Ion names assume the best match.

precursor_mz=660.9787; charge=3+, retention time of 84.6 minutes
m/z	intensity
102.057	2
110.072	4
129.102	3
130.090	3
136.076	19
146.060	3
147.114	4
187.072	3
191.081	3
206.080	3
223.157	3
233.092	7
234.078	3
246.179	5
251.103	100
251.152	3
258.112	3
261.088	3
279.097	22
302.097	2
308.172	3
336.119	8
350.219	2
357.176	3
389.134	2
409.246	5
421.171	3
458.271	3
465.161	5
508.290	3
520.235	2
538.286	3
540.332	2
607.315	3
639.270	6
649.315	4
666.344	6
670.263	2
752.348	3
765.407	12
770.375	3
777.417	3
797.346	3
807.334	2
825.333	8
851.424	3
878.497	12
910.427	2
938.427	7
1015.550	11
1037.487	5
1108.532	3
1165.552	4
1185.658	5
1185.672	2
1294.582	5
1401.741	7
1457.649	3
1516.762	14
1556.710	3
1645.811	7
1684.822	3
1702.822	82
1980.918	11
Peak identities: Imm-H = 110.072; y_1-H2O = 129.102; Imm-Y = 136.076; y_1 = 147.114; int. GE = 187.072; int. LH-CO = 223.157; y_2 = 246.179; a_2 = 251.103; int. LH = 251.152; b_2-H2O = 261.088; b_2 = 279.097; int. GED = 302.097; int. GLH = 308.172; b_3 = 336.119; int. HIV = 350.219; int. VQE = 357.176; y_3 = 409.246; int. QEY = 421.171; b_4 = 465.161; int. VQEY = 520.235; y_4 = 538.286; y_5-NH3 = 649.315; y_5 = 666.344; y_6 = 765.407; y_7 = 878.497; y_8 = 1015.550; y_10 = 1185.658; y_12 = 1401.741; y_13 = 1516.762; y_14 = 1645.811; y_15-H2O = 1684.822; y_15 = 1702.822; parent = 1980.918
Assignment: DYGEDSEGLHIVQEYVK, 0.99
Mods: none | Intensity explained: 78% | Residues whose order the peaks leave open: D1-Y2, S6-E7, G8-L9

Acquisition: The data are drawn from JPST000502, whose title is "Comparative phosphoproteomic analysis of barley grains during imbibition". Sample details: organism: Hordeum vulgare; strain: Golden Promise; material: embryo; extract: phosphopeptide enrichment (HAMMOC, titania). The protein sample was treated with trypsin for digestion. The instrument in this experiment was TripleTOF 5600.